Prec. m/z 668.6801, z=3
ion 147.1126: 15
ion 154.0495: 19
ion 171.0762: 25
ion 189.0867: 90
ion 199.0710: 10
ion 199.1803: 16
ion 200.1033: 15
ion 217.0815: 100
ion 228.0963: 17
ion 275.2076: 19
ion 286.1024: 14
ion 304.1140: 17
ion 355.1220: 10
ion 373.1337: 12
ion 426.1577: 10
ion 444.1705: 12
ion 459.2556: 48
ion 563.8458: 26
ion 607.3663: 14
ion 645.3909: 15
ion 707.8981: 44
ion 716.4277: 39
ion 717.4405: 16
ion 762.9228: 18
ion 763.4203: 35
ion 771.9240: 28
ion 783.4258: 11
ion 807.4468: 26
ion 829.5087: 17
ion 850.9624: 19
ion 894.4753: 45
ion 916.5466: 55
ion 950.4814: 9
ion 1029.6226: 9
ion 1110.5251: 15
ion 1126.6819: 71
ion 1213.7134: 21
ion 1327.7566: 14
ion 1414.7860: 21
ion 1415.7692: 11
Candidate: SESSAQSNSPISLAQEIKK
Match confidence: confident, 99%
Molecular formula: C83H142N24O33; Calculated monoisotopic mass: 2003.0171 Da; Cleavages seen: 15 of 18; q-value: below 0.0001; Protein match: Bifunctional glutamate/proline--tRNA ligase (A0A7M7QFY7); Order taken from the database: S1-E2, Q15-I17
Explained peaks: y1 147.1126, y2 275.2076, y5 645.3909, y6 716.4277, y7 829.5087, y8 916.5466, y9 1029.6226, y10 1126.6819, y10²⁺ 563.8458, y11 1213.7134, y11²⁺ 607.3663, y12 1327.7566, y13 1414.7860, y13²⁺ 707.8981, y14²⁺ 771.9240, y15²⁺ 807.4468, y16²⁺ 850.9624, y17²⁺ 894.4753, b2 217.0815, b3 304.1140, y14-H2O²⁺ 762.9228, y14-NH3²⁺ 763.4203, y18-NH3²⁺ 950.4814, b2-H2O 199.0710, b3-H2O 286.1024, b4-H2O 373.1337, b5-H2O 444.1705, a2 189.0867, internal AQ 200.1033

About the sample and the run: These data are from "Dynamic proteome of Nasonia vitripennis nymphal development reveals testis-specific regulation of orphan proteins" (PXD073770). The biological material was derived from Nasonia vitripennis. Digestion of the proteins employed trypsin. Measured on Q Exactive HF.